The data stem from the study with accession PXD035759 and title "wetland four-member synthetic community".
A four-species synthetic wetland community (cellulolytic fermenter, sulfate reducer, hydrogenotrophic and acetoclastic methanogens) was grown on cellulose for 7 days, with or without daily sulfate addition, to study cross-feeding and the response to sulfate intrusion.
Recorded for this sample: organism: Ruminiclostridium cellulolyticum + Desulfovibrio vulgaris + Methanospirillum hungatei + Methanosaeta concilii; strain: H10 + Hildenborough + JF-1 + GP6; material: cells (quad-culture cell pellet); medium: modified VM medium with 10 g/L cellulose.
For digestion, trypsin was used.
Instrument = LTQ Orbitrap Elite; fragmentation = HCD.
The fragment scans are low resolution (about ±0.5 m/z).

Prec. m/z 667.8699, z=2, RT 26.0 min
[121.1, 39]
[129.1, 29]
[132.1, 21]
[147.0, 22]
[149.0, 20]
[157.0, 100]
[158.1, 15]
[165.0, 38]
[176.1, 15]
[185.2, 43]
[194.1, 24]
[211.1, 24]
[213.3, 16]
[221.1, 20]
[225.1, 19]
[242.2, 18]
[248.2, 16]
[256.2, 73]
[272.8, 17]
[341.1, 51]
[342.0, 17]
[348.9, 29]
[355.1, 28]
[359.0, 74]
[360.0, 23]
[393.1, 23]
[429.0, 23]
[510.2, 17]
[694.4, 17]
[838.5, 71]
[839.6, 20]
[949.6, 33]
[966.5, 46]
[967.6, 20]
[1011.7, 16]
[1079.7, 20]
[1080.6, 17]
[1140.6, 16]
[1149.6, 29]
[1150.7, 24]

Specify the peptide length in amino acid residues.
Number of residues: 12.

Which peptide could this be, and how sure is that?
VGVIQGQYIETK
Reliability: secure

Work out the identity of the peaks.
| m/z | ion |
|---|---|
| 129.1 | a2 or y1-H2O |
| 147.0 | y1 |
| 157.0 | b2 |
| 248.2 | y2 |
| 256.2 | b3 |
| 838.5 | y7 |
| 839.6 | y7 isotope |
| 966.5 | y8 |
| 967.6 | y8 isotope |
| 1079.7 | y9 |
| 1080.6 | y9 isotope |

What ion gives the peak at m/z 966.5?
Assignment for m/z 966.5: y8, i.e. the last 8 residues (QGQYIETK), charge 1+.

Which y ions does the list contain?
y1, y2, y7, y8 and y9.

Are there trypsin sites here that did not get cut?
Zero missed sites.

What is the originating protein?
Putative solute-binding component of ABC transporter (Ccel_1987, B8I3J2, Ruminiclostridium cellulolyticum), residues 158 to 169.